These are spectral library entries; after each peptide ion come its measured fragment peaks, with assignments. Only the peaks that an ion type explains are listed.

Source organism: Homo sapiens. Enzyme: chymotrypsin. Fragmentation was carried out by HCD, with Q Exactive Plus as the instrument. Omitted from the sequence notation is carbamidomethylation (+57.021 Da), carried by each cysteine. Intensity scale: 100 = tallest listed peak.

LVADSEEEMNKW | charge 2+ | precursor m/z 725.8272
102.055 2 imm E
104.053 2 imm M
143.118 2 internal-VA-CO
159.091 5 imm W
171.113 2 internal-VA
185.165 100 a2
187.071 4 internal-AD
199.070 2 internal-SE-H2O
205.097 7 y1
213.159 50 b2
217.082 3 internal-SE
243.146 8 internal-NK
259.093 2 internal-EE
274.102 2 internal-ADS
284.197 6 b3
286.140 4 internal-VAD
333.192 8 y2
346.124 2 internal-SEE
374.184 2 internal-MNK
399.223 3 b4
447.234 9 y3
475.164 2 internal-SEEE
578.278 7 y4
707.312 4 y5
818.342 3 y6-H2O
819.335 2 y6-NH3
836.360 6 y6
873.380 2 b8
1052.429 12 y8
1150.438 2 y9-NH3
1167.462 12 y9
1221.483 8 y10-NH3
1238.500 40 y10
ID confidence: secure, 99%

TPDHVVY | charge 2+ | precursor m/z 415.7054
110.071 50 imm H
136.076 79 imm Y
171.113 10 a2
182.081 100 y1
275.634 9 b5^2
281.150 11 y2
350.145 29 internal-PDH
352.161 13 internal-DHV
365.182 8 y6^2
423.197 7 a4
449.214 37 internal-PDHV
451.190 50 b4
522.266 17 a5
532.251 17 b5-H2O
548.280 22 internal-PDHVV
550.261 53 b5
631.319 10 b6-H2O
649.330 13 b6
729.350 7 y6
ID confidence: probable, 95%

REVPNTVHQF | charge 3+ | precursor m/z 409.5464
101.071 12 imm Q
102.055 31 imm E
110.071 82 imm H
120.081 45 imm F
166.086 17 y1
276.133 12 y2-H2O
277.116 9 y2-NH3
286.150 52 b2
294.145 7 y2
357.224 52 a3
385.219 100 b3
431.202 21 y3
530.270 6 y4
596.315 20 b5
631.324 9 y5
ID confidence: secure, 99%